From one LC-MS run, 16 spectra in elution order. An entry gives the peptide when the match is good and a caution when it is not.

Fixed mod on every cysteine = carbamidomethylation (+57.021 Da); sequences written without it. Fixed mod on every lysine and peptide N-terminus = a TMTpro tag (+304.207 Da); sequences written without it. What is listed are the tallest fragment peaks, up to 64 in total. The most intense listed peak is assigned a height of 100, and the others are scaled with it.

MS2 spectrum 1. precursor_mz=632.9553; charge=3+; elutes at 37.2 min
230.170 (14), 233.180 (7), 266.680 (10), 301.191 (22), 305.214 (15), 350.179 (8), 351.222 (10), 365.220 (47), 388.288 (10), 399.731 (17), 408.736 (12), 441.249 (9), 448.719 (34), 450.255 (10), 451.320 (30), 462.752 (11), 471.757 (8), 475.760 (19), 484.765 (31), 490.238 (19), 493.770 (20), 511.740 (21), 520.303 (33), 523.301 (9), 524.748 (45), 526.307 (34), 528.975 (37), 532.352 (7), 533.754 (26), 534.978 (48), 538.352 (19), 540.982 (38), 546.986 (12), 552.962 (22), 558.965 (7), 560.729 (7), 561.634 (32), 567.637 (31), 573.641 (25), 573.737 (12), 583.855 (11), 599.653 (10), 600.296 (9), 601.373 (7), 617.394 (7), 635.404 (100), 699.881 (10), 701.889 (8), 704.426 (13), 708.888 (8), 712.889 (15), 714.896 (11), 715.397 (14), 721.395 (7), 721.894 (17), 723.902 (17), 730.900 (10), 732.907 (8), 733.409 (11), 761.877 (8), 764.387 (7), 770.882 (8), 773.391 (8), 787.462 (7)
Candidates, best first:
#1 ARS(+79.97)QS(+79.97)TS(+79.97)PSK, probability 0.70
#2 ARS(+79.97)QST(+79.97)S(+79.97)PSK, probability 0.25
These differ only in where the modification sits.
Marked peaks, taking the likeliest candidate: 635.404 = y3 | 365.220 = b4-H3PO4²⁺ | 448.719 = b5-H3PO4²⁺ | 451.320 = y1 | 301.191 = b3-H3PO4²⁺ | 538.352 = y2 | 305.214 = whole tag | 704.426 = y4-H3PO4 | 266.680 = b2²⁺ | 600.296 = p-H3PO4³⁺ | 350.179 = b3²⁺ | 601.373 = b3-H3PO4 | 532.352 = b2 | 617.394 = y3-H2O

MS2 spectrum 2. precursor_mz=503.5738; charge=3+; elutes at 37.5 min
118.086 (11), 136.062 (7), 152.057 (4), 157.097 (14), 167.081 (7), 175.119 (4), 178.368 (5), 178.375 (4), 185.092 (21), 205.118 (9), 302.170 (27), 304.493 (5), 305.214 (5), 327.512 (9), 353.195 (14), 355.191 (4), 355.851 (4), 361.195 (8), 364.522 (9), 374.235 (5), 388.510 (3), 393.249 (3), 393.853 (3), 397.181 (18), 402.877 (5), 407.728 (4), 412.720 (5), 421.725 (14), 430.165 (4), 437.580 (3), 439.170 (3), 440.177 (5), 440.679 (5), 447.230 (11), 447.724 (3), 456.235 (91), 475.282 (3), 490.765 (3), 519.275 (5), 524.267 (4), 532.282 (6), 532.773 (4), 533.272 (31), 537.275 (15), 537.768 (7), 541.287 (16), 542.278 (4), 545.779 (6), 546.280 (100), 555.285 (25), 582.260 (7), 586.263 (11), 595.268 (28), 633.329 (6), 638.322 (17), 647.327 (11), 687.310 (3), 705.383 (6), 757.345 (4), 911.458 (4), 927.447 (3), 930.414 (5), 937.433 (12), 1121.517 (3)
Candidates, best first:
#1 ERDHS(+79.97)PTPSV, probability 0.98
Molecular formula: C54[13C]7H99N16[15N]2O24P
Calculated monoisotopic mass: 1507.6993 Da
Explained intensity: 36%
Termini: one end was not made by the enzyme
Marked peaks: 456.235 = b5-H3PO4²⁺ | 595.268 = b7-H2O²⁺ | 302.170 = y3 | 555.285 = b7-H3PO4²⁺ | 421.725 = b4²⁺ | 353.195 = b3²⁺ | 118.086 = y1 | 647.327 = b9-H3PO4²⁺ | 205.118 = y2 | 705.383 = b3 | 305.214 = whole tag | 412.720 = b4-H2O²⁺ | 911.458 = b5-H3PO4 | 687.310 = b9-H2O²⁺

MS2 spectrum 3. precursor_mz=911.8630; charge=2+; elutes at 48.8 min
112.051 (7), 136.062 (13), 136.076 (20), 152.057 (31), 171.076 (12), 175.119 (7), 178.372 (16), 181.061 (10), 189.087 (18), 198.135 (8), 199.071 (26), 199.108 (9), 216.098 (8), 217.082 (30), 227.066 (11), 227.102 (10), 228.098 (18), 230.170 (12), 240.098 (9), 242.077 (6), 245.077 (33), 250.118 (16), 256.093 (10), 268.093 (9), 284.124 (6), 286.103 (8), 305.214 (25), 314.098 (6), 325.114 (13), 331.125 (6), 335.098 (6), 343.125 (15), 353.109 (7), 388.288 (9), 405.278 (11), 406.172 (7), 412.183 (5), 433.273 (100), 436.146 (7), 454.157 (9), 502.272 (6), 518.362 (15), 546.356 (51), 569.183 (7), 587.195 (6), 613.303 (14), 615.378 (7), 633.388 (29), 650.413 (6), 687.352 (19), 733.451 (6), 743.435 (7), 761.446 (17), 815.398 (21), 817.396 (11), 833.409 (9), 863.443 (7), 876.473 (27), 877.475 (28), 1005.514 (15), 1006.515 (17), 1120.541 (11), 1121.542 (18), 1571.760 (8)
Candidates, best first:
#1 QISQDEDGS(+79.97)ESED, probability 0.55
#2 QISQDEDGSES(+79.97)ED, probability 0.40
These differ only in where the modification sits.
Marked peaks, taking the likeliest candidate: 433.273 = b1 | 546.356 = b2 | 245.077 = y2-H2O | 633.388 = b3 | 877.475 = b5 isotope | 876.473 = b5 | 305.214 = whole tag | 761.446 = b4 | 1006.515 = b6 isotope | 518.362 = a2 | 1005.514 = b6 | 405.278 = a1 | 1120.541 = b7 | 743.435 = b4-H2O | 615.378 = b3-H2O | 733.451 = a4 | 331.125 = int SQD

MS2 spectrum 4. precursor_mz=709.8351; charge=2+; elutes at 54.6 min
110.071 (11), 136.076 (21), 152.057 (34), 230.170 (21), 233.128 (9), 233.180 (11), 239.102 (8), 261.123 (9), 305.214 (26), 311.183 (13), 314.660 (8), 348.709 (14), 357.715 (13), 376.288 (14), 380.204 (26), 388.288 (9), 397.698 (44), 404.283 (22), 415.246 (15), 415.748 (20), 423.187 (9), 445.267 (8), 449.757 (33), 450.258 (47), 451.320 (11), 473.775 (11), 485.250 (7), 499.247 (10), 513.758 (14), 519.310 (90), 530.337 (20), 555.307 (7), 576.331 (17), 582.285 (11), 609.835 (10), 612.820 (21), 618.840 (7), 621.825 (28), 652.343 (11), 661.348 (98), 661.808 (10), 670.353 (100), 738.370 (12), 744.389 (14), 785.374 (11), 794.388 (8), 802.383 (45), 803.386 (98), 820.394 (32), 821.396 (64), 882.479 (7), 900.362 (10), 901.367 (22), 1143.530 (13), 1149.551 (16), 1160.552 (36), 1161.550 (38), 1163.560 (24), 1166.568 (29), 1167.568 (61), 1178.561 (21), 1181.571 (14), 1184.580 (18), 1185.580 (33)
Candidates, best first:
#1 VDGPRS(+79.97)PSYG, probability 0.99
Molecular formula: C52[13C]7H93N14[15N]2O22P
Calculated monoisotopic mass: 1417.6564 Da
Explained intensity: 21%
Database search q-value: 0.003
Termini: one end was not made by the enzyme
Marked peaks: 519.310 = b2 | 802.383 = y8-H3PO4 | 449.757 = b6-H3PO4²⁺ | 305.214 = whole tag | 404.283 = b1 | 136.076 = Imm-Y | 576.331 = b3 | 415.246 = b5²⁺ | 376.288 = a1 | 311.183 = int GPR | 900.362 = y8 | 423.187 = y4 | 239.102 = y2

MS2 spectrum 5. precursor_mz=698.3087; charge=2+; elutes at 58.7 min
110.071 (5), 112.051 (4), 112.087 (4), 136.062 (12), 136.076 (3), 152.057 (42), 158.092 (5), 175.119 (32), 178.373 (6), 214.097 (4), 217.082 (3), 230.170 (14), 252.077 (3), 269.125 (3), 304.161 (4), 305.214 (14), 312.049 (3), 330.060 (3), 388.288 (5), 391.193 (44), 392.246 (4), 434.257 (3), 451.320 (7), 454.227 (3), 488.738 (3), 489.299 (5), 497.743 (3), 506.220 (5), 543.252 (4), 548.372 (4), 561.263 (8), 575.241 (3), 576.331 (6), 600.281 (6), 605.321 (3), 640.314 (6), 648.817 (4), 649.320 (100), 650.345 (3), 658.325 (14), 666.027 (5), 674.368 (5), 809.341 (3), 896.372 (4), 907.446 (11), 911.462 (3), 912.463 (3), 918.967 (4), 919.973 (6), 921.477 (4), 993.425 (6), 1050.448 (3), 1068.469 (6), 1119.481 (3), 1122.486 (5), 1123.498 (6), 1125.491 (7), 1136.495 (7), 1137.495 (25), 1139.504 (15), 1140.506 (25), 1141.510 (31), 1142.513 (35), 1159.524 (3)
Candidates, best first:
#1 PSSFS(+79.97)DSER, probability 0.98
Molecular formula: C49[13C]7H88N13[15N]2O24P
Calculated monoisotopic mass: 1394.6040 Da
Explained intensity: 38%
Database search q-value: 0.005
Marked peaks: 649.320 = p-H3PO4²⁺ | 391.193 = y3 | 175.119 = y1 | 305.214 = whole tag | 907.446 = b6-H3PO4 | 576.331 = b3 | 506.220 = y4 | 158.092 = y1-NH3 | 489.299 = b2 | 112.087 = Imm-R-NH3 | 304.161 = y2 | 896.372 = y8-H3PO4 | 575.241 = y5-H3PO4 | 809.341 = y7-H3PO4

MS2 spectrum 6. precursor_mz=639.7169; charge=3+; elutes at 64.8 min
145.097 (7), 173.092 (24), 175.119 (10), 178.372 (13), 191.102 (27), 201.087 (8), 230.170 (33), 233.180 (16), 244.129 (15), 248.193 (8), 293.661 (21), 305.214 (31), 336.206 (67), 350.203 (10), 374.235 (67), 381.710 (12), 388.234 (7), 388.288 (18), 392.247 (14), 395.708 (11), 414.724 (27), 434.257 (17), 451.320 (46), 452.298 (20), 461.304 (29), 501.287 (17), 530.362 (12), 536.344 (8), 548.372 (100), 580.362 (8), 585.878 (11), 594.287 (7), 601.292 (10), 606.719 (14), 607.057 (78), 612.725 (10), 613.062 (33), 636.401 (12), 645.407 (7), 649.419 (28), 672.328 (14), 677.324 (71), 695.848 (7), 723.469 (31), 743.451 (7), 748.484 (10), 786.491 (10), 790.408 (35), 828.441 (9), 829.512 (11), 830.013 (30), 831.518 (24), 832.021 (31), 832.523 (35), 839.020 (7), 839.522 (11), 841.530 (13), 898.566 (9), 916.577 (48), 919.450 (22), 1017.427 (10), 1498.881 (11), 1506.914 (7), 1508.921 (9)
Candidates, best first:
#1 S(+79.97)PKPAVTPK, probability 0.99
Molecular formula: C66[13C]21H149N14[15N]6O24P
Calculated monoisotopic mass: 1916.1318 Da
Explained intensity: 33%
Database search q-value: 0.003
Marked peaks: 548.372 = y2 | 607.057 = p-H3PO4³⁺ | 916.577 = y6 | 451.320 = y1 | 305.214 = whole tag | 723.469 = y8²⁺ | 649.419 = y3 | 452.298 = b3-H3PO4²⁺ | 501.287 = b3²⁺ | 636.401 = b7-H3PO4²⁺ | 530.362 = y2-H2O | 585.878 = b6-H3PO4²⁺ | 748.484 = y4 | 898.566 = y6-H2O | 536.344 = b5-H3PO4²⁺

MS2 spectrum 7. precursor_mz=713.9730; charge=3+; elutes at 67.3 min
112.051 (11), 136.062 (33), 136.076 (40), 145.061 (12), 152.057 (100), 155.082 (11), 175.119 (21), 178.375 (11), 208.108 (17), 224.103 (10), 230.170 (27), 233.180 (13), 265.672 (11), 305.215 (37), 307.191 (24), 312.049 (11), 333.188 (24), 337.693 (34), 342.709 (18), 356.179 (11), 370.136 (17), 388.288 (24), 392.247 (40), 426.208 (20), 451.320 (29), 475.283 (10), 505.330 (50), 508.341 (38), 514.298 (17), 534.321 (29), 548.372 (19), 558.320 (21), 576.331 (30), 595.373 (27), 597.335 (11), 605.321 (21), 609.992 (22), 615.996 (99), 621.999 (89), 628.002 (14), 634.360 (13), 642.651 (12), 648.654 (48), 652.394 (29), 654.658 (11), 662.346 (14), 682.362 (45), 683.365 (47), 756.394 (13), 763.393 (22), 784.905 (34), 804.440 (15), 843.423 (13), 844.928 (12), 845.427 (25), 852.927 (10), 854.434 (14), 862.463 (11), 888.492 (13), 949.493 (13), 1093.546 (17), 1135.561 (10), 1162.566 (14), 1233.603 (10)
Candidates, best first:
#1 S(+79.97)RT(+79.97)AS(+79.97)GSSVTSLEGTR, probability 0.80
#2 S(+79.97)RT(+79.97)ASGS(+79.97)SVTSLEGTR, probability 0.05
These differ only in where the modification sits.
Marked peaks, taking the likeliest candidate: 305.215 = whole tag | 845.427 = y8-NH3 | 333.188 = y3 | 763.393 = y7 | 175.119 = y1 | 1093.546 = y11 | 662.346 = y6 | 1162.566 = y12-H3PO4 | 949.493 = y9 | 265.672 = b2-H3PO4²⁺ | 862.463 = y8 | 356.179 = b3-H3PO4²⁺ | 1233.603 = y13-H3PO4

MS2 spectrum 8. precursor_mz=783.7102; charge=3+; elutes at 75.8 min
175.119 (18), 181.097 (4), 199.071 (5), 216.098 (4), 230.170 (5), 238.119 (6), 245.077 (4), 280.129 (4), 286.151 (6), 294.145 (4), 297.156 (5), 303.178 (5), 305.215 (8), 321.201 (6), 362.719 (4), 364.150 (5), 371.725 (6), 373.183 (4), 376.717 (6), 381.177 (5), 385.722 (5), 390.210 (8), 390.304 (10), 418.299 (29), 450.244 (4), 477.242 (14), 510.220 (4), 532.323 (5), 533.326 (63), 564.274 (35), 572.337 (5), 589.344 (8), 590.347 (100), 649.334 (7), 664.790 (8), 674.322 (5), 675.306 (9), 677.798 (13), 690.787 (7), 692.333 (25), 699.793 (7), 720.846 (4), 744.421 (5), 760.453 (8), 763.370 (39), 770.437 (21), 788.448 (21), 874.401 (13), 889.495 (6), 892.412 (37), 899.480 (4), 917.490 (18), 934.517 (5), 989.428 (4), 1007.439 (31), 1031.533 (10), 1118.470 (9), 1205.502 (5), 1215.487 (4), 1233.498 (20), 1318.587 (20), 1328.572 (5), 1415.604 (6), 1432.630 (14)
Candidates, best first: unknown

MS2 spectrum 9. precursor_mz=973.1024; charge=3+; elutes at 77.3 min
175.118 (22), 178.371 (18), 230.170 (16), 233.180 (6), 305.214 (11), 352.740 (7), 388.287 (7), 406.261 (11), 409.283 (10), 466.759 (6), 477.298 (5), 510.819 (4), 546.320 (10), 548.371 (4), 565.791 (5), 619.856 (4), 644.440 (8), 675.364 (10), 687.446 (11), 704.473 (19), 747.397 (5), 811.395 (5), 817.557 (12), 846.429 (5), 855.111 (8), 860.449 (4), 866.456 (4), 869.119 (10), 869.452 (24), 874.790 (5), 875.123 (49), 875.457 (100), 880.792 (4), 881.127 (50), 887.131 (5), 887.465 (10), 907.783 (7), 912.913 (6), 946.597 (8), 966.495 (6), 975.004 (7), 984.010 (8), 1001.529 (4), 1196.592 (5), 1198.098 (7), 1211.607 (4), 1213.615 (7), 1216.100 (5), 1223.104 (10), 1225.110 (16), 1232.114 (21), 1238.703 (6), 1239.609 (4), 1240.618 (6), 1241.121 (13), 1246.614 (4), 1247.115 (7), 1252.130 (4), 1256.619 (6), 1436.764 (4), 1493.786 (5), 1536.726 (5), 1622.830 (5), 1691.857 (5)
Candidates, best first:
#1 TAS(+79.97)ETRS(+79.97)EGS(+79.97)EYEEIPKR, probability 0.80
#2 TASET(+79.97)RS(+79.97)EGS(+79.97)EYEEIPKR, probability 0.10
#3 TAS(+79.97)ET(+79.97)RSEGS(+79.97)EYEEIPKR, probability 0.05
These differ only in where the modification sits.
Marked peaks, taking the likeliest candidate: 175.118 = y1 | 704.473 = y3 | 817.557 = y4 | 687.446 = y3-NH3 | 305.214 = whole tag | 406.261 = b1 | 675.364 = b4-H3PO4 | 409.283 = y4²⁺ | 546.320 = b3-H3PO4 | 946.597 = y5 | 352.740 = y3²⁺ | 466.759 = b6-H3PO4²⁺ | 1238.703 = y7 | 1622.830 = y11-H3PO4 | 477.298 = b2 | 1493.786 = y10-H3PO4 | 747.397 = y10-H3PO4²⁺ | 619.856 = y7²⁺ | 1436.764 = y9-H3PO4

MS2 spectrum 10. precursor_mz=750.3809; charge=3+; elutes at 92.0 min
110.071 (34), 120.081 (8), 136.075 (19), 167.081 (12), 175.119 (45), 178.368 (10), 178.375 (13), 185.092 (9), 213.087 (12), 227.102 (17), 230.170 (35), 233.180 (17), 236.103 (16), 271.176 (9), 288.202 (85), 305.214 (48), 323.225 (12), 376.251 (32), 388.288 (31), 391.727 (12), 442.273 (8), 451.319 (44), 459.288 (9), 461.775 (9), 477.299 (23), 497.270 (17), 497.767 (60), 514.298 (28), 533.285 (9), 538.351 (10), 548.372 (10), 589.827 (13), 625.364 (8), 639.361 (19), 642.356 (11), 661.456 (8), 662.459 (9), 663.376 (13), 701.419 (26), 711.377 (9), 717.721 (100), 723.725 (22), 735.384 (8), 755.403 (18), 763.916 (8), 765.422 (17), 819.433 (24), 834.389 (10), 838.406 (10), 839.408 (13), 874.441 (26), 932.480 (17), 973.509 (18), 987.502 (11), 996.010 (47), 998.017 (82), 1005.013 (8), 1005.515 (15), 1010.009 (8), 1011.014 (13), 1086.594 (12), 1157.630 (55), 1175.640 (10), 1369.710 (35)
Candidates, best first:
#1 AYSRPDALVYS(+79.97)QPEIR, probability 0.99
Molecular formula: C91[13C]7H155N24[15N]2O32P
Calculated monoisotopic mass: 2248.1214 Da
Explained intensity: 55%
Termini: one end was not made by the enzyme
Marked peaks: 717.721 = p-H3PO4³⁺ | 288.202 = y2 | 497.767 = b6²⁺ | 1157.630 = y10-H3PO4 | 305.214 = whole tag | 175.119 = y1 | 1369.710 = y12-H3PO4 | 376.251 = b1 | 514.298 = y4 | 874.441 = y7-H3PO4 | 819.433 = b12-H3PO4²⁺ | 639.361 = b9²⁺ | 136.075 = Imm-Y | 755.403 = b11-H3PO4²⁺ | 973.509 = y8-H3PO4 | 765.422 = b4-NH3 | 227.102 = int PE | 497.270 = y4-NH3 | 932.480 = b14-H3PO4²⁺ | 589.827 = b8²⁺ | 1086.594 = y9-H3PO4 | 213.087 = int PD | 391.727 = b4²⁺ | 642.356 = y5 | 185.092 = int PD-CO | 711.377 = y6-H3PO4 | 271.176 = y2-NH3 | 533.285 = b7²⁺

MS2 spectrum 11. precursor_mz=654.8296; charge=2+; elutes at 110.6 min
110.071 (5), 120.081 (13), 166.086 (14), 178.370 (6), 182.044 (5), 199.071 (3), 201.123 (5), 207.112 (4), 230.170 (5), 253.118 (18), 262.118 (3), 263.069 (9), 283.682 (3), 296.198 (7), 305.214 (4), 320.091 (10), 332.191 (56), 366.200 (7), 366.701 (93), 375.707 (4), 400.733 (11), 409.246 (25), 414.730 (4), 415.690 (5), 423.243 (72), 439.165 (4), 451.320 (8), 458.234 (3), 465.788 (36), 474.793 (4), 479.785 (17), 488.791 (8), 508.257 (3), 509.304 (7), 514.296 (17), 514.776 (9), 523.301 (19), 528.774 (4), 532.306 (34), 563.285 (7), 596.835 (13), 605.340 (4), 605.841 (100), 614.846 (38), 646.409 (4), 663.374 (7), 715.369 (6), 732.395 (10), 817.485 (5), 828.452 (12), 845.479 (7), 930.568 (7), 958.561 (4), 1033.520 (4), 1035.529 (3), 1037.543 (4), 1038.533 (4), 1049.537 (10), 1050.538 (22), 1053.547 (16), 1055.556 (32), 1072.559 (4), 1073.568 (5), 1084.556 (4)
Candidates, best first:
#1 RSDS(+79.97)LLSF, probability 0.99
Molecular formula: C48[13C]7H91N12[15N]2O20P
Calculated monoisotopic mass: 1307.6447 Da
Explained intensity: 46%
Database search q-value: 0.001
Termini: one end was not made by the enzyme
Marked peaks: 605.841 = p-H3PO4²⁺ | 366.701 = b4-H3PO4²⁺ | 423.243 = b5-H3PO4²⁺ | 523.301 = b7-H3PO4²⁺ | 253.118 = y2 | 479.785 = b6-H3PO4²⁺ | 166.086 = y1 | 120.081 = Imm-F | 732.395 = b4-H3PO4 | 845.479 = b5-H3PO4 | 366.200 = y3 | 563.285 = b7-H2O²⁺ | 663.374 = b3 | 415.690 = b4²⁺ | 201.123 = int LS | 958.561 = b6-H3PO4 | 305.214 = whole tag | 1038.533 = b6-H2O | 528.774 = b6²⁺

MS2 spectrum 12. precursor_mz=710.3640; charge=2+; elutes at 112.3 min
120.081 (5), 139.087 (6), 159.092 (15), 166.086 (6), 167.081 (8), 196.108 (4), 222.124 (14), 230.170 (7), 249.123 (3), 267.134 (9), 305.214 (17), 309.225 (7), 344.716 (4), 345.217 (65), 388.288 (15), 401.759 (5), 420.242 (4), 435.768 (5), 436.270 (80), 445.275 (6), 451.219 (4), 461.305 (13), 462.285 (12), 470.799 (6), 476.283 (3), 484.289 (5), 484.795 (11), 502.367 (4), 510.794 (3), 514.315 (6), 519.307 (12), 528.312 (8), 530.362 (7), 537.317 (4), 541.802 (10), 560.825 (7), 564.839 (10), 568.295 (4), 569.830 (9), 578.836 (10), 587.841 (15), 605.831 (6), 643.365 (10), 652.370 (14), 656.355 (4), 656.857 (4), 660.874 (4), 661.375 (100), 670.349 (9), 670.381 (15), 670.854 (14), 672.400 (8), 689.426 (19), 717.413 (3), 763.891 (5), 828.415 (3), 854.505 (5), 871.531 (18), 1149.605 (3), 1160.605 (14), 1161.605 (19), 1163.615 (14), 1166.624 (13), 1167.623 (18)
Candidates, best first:
#1 RIDIS(+79.97)PSTF, probability 0.99
Molecular formula: C54[13C]7H100N13[15N]2O21P
Calculated monoisotopic mass: 1418.7131 Da
Explained intensity: 40%
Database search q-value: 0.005
Termini: one end was not made by the enzyme
Marked peaks: 661.375 = p-H3PO4²⁺ | 436.270 = b5-H3PO4²⁺ | 689.426 = b3 | 871.531 = b5-H3PO4 | 305.214 = whole tag | 484.795 = b6-H3PO4²⁺ | 578.836 = b8-H3PO4²⁺ | 267.134 = y2 | 528.312 = b7-H3PO4²⁺ | 672.400 = b3-NH3 | 166.086 = y1 | 401.759 = b4²⁺ | 120.081 = Imm-F | 451.219 = y4 | 568.295 = b7-H2O²⁺ | 249.123 = y2-H2O

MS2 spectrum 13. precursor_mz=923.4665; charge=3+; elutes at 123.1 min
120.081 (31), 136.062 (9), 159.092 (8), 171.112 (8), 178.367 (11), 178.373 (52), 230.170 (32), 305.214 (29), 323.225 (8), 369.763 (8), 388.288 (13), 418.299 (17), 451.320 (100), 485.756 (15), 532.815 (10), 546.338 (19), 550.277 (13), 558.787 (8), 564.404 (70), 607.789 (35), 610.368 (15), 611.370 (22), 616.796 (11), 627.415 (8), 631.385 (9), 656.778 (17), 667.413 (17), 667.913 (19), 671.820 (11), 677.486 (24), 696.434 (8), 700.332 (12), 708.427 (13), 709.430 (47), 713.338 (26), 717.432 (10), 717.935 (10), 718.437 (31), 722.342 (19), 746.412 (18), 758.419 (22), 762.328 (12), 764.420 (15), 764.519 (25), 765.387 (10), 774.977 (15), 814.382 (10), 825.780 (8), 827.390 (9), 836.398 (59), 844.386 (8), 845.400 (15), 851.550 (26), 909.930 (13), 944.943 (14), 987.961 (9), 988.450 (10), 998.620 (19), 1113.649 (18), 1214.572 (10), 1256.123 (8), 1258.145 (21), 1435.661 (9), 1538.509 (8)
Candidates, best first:
#1 RTSDS(+79.97)HEDAGTLDFSSLLK isolated at M+1, probability 0.45
#2 RTS(+79.97)DSHEDAGTLDFSSLLK isolated at M+1, probability 0.30
#3 RT(+79.97)SDSHEDAGTLDFSSLLK isolated at M+1, probability 0.20
These differ only in where the modification sits.
Marked peaks, taking the likeliest candidate: 451.320 = y1 | 564.404 = y2 | 836.398 = b13-H3PO4²⁺ | 607.789 = b8-H3PO4²⁺ | 120.081 = Imm-F | 305.214 = whole tag | 851.550 = y5 | 764.519 = y4 | 677.486 = y3 | 722.342 = b11-H3PO4²⁺ | 998.620 = y6 | 1113.649 = y7 | 746.412 = b4-H2O | 656.778 = b8²⁺ | 485.756 = b6-H3PO4²⁺ | 764.420 = b4 | 909.930 = b14-H3PO4²⁺ | 550.277 = b7-H3PO4²⁺ | 762.328 = b11-H2O²⁺ | 671.820 = b10-H3PO4²⁺ | 1214.572 = b8-H3PO4 | 631.385 = b3-H2O

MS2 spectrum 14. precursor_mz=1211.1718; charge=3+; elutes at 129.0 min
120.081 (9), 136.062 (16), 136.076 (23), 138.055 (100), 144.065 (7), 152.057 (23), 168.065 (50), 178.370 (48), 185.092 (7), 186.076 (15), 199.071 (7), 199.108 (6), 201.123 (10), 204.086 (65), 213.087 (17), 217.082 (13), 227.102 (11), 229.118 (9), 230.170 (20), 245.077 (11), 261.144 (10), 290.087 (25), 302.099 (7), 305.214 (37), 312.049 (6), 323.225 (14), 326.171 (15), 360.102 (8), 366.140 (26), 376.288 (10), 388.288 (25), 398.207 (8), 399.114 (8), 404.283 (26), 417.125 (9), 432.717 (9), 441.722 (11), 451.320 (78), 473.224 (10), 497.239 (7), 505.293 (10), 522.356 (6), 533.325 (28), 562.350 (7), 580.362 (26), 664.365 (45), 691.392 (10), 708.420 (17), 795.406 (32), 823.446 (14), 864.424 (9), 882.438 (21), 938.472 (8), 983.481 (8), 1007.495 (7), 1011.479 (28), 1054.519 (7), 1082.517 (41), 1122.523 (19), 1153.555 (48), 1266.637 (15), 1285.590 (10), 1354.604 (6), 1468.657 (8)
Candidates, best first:
#1 VEMMSEAALNGNGEDLNS(+79.97)YDS(+79.97)DDQEK isolated at M+2, probability 0.70
#2 VEMMSEAALNGN(+0.98)GEDLNS(+79.97)Y(+79.97)DSDDQEK isolated at M+1, probability 0.10
#3 VEMMSEAALN(+0.98)GNGEDLNS(+79.97)Y(+79.97)DSDDQEK isolated at M+1, probability 0.05
Marked peaks, taking the likeliest candidate: 451.320 = y1 | 1153.555 = b8 | 664.365 = b3 | 1082.517 = b7 | 305.214 = whole tag | 795.406 = b4 | 533.325 = b2 | 1011.479 = b6 | 580.362 = y2 | 404.283 = b1 | 136.076 = Imm-Y | 882.438 = b5 | 1122.523 = y7-H3PO4 | 708.420 = y3 | 1266.637 = b9 | 823.446 = y4 | 217.082 = int SE | 245.077 = int ED | 201.123 = int DL-CO | 1285.590 = y8-H3PO4 | 376.288 = a1 | 691.392 = y3-NH3 | 864.424 = b5-H2O | 229.118 = int DL | 938.472 = y5 | 983.481 = a6 | 199.071 = int SE-H2O | 562.350 = y2-H2O | 302.099 = int GED | 1007.495 = y6-H3PO4 | 1054.519 = a7

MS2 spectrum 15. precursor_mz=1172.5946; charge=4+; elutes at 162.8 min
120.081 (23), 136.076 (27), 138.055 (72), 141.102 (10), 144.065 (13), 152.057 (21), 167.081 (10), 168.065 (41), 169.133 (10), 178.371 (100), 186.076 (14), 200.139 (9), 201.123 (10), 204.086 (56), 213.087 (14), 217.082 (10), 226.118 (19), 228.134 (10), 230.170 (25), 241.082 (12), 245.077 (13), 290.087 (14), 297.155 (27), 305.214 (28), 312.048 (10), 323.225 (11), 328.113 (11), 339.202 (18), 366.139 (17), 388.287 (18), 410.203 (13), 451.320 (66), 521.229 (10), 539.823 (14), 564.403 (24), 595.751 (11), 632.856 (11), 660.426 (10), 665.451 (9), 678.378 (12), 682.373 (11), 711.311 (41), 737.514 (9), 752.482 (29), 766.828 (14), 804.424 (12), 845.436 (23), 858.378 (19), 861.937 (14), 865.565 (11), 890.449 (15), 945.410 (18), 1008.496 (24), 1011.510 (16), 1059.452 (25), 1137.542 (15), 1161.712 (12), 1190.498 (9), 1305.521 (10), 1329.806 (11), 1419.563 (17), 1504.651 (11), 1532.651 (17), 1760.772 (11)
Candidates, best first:
#1 CMDFSNMDNIVQPSPQLSSPILSPVQS(+79.97)PAPAQLSTLK isolated at M+1, probability 0.25
#2 CMDFSNMDNIVQPS(+79.97)PQLSSPILSPVQSPAPAQLSTLK isolated at M+1, probability 0.20
#3 CMDFSNMDNIVQPSPQLSSPILS(+79.97)PVQSPAPAQLSTLK isolated at M+1, probability 0.20
#4 CMDFSNMDNIVQPSPQLSS(+79.97)PILSPVQSPAPAQLSTLK isolated at M+1, probability 0.20
These differ only in where the modification sits.
Marked peaks, taking the likeliest candidate: 451.320 = y1 | 711.311 = b3 | 752.482 = y4 | 305.214 = whole tag | 297.155 = int PAQ | 1059.452 = b6 | 564.403 = y2 | 120.081 = Imm-F | 858.378 = b4 | 945.410 = b5 | 339.202 = int PQL | 1419.563 = b9 | 1532.651 = b10 | 410.203 = int QPSP | 1161.712 = y8 | 804.424 = y12-NH3²⁺ | 865.565 = y5 | 1329.806 = y10 | 1504.651 = a10 | 1305.521 = b8 | 665.451 = y3 | 1190.498 = b7

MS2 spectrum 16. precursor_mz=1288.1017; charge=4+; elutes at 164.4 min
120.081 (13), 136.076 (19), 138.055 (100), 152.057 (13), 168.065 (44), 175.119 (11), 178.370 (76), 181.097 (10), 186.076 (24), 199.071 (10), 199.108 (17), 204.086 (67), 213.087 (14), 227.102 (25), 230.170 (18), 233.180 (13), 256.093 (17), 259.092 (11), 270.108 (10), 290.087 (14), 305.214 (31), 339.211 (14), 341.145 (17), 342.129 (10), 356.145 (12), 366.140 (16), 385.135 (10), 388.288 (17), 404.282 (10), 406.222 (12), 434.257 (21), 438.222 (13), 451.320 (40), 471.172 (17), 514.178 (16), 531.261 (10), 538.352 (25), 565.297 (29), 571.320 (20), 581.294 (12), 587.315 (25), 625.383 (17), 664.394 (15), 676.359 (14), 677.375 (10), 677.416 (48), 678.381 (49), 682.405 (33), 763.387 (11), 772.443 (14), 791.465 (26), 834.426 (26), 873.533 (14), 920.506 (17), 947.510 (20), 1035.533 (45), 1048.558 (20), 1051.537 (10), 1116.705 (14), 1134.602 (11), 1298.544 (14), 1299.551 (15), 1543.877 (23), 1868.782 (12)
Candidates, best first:
#1 TM(+15.99)GHQWYWSYEYTDYEDLCFDSYMIPTNDLKPGELR isolated at M+1, probability 0.60
Marked peaks: 305.214 = whole tag | 1543.877 = y11 | 571.320 = y5 | 136.076 = Imm-Y | 772.443 = y11²⁺ | 1116.705 = y7 | 438.222 = b5²⁺ | 120.081 = Imm-F | 175.119 = y1 | 531.261 = b6²⁺

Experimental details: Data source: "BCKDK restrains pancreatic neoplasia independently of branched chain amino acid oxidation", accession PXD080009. Sample from Mus musculus. Sample details: material: pancreas tissue; extract: phosphopeptide enrichment (Fe-NTA). Proteins were subjected to digestion with trypsin. Recorded with HCD fragmentation (instrument: Orbitrap Fusion Lumos).